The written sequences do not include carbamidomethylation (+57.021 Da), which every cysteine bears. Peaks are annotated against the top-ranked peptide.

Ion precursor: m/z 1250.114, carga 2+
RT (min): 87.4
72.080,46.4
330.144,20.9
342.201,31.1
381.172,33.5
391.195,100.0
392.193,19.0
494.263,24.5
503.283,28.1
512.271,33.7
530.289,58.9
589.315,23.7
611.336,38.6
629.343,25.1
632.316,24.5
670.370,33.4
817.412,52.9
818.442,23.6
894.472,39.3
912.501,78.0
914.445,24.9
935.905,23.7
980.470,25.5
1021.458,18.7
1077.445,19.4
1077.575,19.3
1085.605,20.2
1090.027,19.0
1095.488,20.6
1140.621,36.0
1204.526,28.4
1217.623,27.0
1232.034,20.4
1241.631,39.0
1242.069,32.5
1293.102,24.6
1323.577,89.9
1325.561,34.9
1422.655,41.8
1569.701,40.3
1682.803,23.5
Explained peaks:
  391.20 y3
  1323.58 y11
  912.50 b9-H2O
  530.29 b5
  817.41 y7
  72.08 V immonium
  1422.66 y12
  1569.70 y13
  1241.63 precursor-NH3(2+)
  611.34 b6-H2O
  512.27 b5-H2O
  342.20 b3
  980.47 y8
  629.34 b6
  1682.80 b15
  1095.49 y9
  1077.58 b10
Best match: LEVSTVSTLFVNNDYGQQLSER
Match confidence: good
Other possibilities: nothing close
Modified residues: none | Molecular formula: C108H171N29O39 | Calculated monoisotopic mass: 2498.2289 Da | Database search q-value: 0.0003 | Residues whose order the peaks leave open: L1-V3, S4-T5, S7-L9, G16-L19, S20-R22

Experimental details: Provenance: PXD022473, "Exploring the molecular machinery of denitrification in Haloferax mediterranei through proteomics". Material from Haloferax mediterranei ATCC 33500 was analysed. The study characterises the membrane proteome of the haloarchaeon Haloferax mediterranei grown anaerobically with nitrate (denitrifying conditions). Membranes were solubilised with Triton X-100 into micelles, which were enriched for denitrification enzymes by two anion-exchange chromatography steps, and the crude extract and eluates were analysed by LC-MS/MS. Sample details: strain: R-4 (ATCC 33500); material: membrane fraction (detergent micelles); genotype: wild type; treatment: anaerobic with 50 mM nitrate (denitrifying); time: 6 days anaerobic incubation; medium: 20% salt water with 0.5% yeast extract; extract: Triton X-100 solubilised membrane proteins; method: reversed-phase peptide LC, positive ESI QTOF, Auto MS/MS. Proteolysis was carried out with trypsin. The peptide ions were fragmented by CID.